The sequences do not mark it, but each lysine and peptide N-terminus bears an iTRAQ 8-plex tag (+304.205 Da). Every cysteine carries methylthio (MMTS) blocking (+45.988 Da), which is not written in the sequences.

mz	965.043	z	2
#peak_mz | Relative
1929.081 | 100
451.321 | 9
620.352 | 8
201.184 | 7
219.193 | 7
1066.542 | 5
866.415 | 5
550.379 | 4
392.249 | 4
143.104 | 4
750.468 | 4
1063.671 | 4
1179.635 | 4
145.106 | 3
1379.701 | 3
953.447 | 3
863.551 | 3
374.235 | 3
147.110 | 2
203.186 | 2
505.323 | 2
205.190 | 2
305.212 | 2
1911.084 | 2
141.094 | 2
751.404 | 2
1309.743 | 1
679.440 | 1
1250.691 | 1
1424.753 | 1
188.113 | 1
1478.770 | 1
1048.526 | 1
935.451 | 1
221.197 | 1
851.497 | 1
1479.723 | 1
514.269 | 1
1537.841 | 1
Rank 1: SLDMDSIIAEVK - very strong
Matched intensity: 81% | Residues whose order the peaks leave open: none
Assigned peaks:
p: 1929.081
y1: 451.321
b3: 620.352
b7: 1066.542
b5: 866.415
y2: 550.379
b1: 392.249
y4: 750.468
y7: 1063.671
b8: 1179.635
b10: 1379.701
b6: 953.447
y5: 863.551
b2: 505.323
tag ion: 305.212
b4: 751.404
y9: 1309.743
y3: 679.440
y10: 1424.753
b11: 1478.770
b7-H2O: 1048.526
b6-H2O: 935.451
y11: 1537.841

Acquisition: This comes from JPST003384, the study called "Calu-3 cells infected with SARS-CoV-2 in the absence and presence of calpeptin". Organism: Homo sapiens. The sample: strain: Calu-3; material: cells. Enzyme: trypsin. The instrument used was TripleTOF 5600.